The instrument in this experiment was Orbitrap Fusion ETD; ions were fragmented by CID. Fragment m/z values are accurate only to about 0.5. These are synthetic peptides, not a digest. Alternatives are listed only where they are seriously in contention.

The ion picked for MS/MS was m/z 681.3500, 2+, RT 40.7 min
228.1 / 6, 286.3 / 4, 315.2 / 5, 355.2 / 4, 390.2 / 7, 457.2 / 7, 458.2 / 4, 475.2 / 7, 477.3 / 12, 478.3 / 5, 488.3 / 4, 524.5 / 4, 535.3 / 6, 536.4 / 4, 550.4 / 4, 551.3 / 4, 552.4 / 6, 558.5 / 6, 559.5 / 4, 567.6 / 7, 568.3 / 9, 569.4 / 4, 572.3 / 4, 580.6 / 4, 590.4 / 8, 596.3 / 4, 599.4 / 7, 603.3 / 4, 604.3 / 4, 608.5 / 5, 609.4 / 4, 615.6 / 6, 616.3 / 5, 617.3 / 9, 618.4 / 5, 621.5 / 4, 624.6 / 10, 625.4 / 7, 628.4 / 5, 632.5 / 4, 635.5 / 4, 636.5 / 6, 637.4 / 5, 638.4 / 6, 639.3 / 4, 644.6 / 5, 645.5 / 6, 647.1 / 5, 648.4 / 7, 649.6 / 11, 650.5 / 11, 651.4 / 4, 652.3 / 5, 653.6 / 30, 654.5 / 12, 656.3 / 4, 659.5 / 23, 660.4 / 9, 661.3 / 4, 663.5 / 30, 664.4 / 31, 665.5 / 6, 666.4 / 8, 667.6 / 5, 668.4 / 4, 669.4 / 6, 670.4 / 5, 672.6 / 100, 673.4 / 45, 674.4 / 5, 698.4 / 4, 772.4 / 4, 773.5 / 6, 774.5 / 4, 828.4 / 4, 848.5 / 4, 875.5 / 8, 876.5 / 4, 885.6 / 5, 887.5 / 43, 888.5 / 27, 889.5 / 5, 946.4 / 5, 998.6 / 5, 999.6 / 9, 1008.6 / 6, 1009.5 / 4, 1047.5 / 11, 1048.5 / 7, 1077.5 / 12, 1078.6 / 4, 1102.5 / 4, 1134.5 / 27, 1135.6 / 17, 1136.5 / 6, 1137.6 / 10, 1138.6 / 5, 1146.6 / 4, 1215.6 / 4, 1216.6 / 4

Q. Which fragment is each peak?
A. 228.1 b2, 315.2 b3, 390.2 y3, 457.2 b4-H2O, 475.2 b4, 477.3 y4, 478.3 y4 isotope, 590.4 y5, 672.6 precursor-H2O^2+, 885.6 b8, 887.5 y8, 888.5 y8 isotope, 1047.5 y9, 1048.5 y9 isotope, 1134.5 y10, 1135.6 y10 isotope, 1215.6 b11

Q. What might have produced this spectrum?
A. INSC[+57.0215]PLSLSWGK
Conf.: very high